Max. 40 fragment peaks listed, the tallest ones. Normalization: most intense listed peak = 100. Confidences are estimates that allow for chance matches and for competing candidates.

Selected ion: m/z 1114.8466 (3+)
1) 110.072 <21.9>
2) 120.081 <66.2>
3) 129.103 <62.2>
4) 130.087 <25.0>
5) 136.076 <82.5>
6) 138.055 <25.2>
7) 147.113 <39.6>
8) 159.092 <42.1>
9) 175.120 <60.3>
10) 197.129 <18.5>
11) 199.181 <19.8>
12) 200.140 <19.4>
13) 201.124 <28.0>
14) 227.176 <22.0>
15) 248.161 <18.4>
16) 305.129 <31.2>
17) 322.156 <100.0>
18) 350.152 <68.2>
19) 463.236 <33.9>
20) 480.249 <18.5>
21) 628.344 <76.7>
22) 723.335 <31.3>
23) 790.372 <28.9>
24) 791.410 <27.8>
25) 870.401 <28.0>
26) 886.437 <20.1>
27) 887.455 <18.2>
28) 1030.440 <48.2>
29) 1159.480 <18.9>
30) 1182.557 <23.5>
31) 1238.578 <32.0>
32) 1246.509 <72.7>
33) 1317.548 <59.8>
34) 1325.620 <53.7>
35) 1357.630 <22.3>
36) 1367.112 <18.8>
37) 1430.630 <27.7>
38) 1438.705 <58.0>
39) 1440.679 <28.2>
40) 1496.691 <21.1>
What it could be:
  WYLFNDAEVKPFDSAQLASEC(cam)FGGEMTTK at M+1 (confidence 0.90)
Formula: C150H217N35O48S2; Matched intensity: 58%; Backbone bonds with an ion: 13 of 28; Precursor neutral mass: 3341.518 Da (M+1 peak); Stretches of unproven order: W1-Y2, F4-Q16, M26-T27
Fragment annotation:
1) 110.072 <21.9> <n/a>
2) 120.081 <66.2> <imm. F>
3) 129.103 <62.2> <y1-H2O+>
4) 130.087 <25.0> <y1-NH3+>
5) 136.076 <82.5> <imm. Y>
6) 138.055 <25.2> <n/a>
7) 147.113 <39.6> <y1+>
8) 159.092 <42.1> <imm. W>
9) 175.120 <60.3> <n/a>
10) 197.129 <18.5> <n/a>
11) 199.181 <19.8> <n/a>
12) 200.140 <19.4> <n/a>
13) 201.124 <28.0> <n/a>
14) 227.176 <22.0> <n/a>
15) 248.161 <18.4> <y2+>
16) 305.129 <31.2> <n/a>
17) 322.156 <100.0> <a2+>
18) 350.152 <68.2> <b2+>
19) 463.236 <33.9> <b3+>
20) 480.249 <18.5> <y4+>
21) 628.344 <76.7> <n/a>
22) 723.335 <31.3> <y7+>
23) 790.372 <28.9> <n/a>
24) 791.410 <27.8> <n/a>
25) 870.401 <28.0> <y8+>
26) 886.437 <20.1> <n/a>
27) 887.455 <18.2> <n/a>
28) 1030.440 <48.2> <y9+>
29) 1159.480 <18.9> <y10+>
30) 1182.557 <23.5> <n/a>
31) 1238.578 <32.0> <n/a>
32) 1246.509 <72.7> <y11+>
33) 1317.548 <59.8> <y12+>
34) 1325.620 <53.7> <n/a>
35) 1357.630 <22.3> <n/a>
36) 1367.112 <18.8> <b24++>
37) 1430.630 <27.7> <y13+>
38) 1438.705 <58.0> <n/a>
39) 1440.679 <28.2> <n/a>
40) 1496.691 <21.1> <y27++>

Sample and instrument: The sample was taken from Homo sapiens. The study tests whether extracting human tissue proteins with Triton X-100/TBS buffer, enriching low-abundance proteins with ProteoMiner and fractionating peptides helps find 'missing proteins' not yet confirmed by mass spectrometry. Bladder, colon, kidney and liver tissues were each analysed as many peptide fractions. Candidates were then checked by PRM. Experimental condition: material: bladder tissue; method: LC-MS/MS, Q Exactive HF. Proteins were cut into peptides with trypsin. For these spectra the fragmentation method was HCD.